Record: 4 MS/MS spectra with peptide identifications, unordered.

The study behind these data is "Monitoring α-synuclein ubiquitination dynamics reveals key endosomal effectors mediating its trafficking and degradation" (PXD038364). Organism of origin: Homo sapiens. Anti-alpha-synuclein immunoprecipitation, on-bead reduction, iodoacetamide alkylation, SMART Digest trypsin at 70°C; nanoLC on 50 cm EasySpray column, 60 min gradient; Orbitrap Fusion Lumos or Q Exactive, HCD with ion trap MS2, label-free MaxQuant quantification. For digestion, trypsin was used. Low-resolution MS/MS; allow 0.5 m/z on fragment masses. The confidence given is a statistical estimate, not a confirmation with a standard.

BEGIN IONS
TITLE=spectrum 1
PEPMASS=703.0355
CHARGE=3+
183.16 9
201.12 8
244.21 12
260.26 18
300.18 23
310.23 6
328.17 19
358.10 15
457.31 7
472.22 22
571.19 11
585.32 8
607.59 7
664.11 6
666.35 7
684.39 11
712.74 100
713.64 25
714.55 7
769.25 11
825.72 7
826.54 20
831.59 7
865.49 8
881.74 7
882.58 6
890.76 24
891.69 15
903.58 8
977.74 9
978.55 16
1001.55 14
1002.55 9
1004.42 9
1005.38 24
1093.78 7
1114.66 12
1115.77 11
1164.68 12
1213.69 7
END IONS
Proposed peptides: {"VC[+125.0477]ENIPIVLC[+125.0477]GNKVDIK": "probable, 90%"}
Organism: Homo sapiens
Annotated peaks:
260.26  y2
300.18  a2
310.23  b2-H2O
328.17  b2
571.19  b4
585.32  y5-NH3
607.59  y10(2+)
664.11  y11(2+)
666.35  b5-H2O
684.39  b5
712.74  y12(2+)
769.25  y13(2+)
881.74  y15-H2O(2+)
890.76  y15(2+)
1001.55  y8
1002.55  y8 M+1
1004.42  y16(2+)
1114.66  y9
1115.77  y9 M+1
1213.69  y10

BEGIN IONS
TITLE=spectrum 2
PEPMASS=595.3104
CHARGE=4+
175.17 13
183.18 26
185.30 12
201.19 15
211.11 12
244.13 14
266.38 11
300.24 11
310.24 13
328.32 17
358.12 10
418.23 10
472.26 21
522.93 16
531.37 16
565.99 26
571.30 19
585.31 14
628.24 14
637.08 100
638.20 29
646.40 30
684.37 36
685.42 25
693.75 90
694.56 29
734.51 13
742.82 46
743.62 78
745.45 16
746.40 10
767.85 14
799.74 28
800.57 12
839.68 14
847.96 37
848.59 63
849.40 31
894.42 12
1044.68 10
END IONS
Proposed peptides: {"VC[+125.0477]ENIPIVLC[+125.0477]GNKVDIKDR": "probable, 90%"}
Organism: Homo sapiens
Annotated peaks:
175.17  y1
266.38  y4(2+)
300.24  a2
310.24  b2-H2O
328.32  b2
418.23  y3
522.93  y9(2+)
531.37  y4
565.99  y14(3+)
571.30  b4
637.08  y10(2+)
646.40  y5
684.37  b5
693.75  y11(2+)
742.82  y12(2+)
745.45  y6
746.40  y6 M+1
799.74  y13(2+)
847.96  y14(2+)
894.42  b7
1044.68  y9

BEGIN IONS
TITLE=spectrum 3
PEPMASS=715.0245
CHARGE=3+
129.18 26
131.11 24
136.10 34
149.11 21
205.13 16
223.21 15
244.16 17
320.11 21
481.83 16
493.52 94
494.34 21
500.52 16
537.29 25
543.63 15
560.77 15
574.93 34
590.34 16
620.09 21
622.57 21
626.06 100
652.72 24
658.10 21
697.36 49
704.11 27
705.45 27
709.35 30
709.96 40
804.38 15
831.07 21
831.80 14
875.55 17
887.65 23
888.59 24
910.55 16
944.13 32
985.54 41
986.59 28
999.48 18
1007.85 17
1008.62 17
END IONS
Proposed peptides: {"KQLLC[+125.0477]GAAIGTHEDDKYR": "probable, 90%"}
Organism: Homo sapiens
Annotated peaks:
129.18  b2(2+)
136.10  immonium Y
320.11  y2-H2O
481.83  y7(2+)
560.77  y9(2+)
652.72  y11(2+)
709.35  parent-H2O(3+)
887.65  y15(2+)
910.55  b8
944.13  y16(2+)
1007.85  y17(2+)

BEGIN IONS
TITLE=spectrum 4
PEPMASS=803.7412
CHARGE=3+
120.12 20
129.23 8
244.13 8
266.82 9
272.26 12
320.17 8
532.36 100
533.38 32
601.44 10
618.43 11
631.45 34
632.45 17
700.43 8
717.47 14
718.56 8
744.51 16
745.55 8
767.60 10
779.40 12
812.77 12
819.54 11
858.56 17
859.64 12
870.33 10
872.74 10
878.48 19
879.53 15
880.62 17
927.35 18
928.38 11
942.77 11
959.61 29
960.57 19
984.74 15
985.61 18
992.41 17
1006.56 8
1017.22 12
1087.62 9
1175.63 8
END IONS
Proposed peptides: {"FDGALNVDLTEFQTNLVPYPR": "secure, 99%"}
Chemical formula: C110H165N27O34
Calculated mass: 2408.2012 Da
Explained intensity: 61%
Cleavages seen: 10 of 20
Annotated peaks:
120.12  immonium F
266.82  y4(2+)
272.26  y2
320.17  b3
532.36  y4
533.38  y4 M+1
631.45  y5
632.45  y5 M+1
700.43  b7-NH3
717.47  b7
718.56  b7 M+1
744.51  y6
745.55  y6 M+1
767.60  b14-H2O(2+)
858.56  y7
859.64  y7 M+1
959.61  y8
960.57  y8 M+1
1087.62  y9
1175.63  b11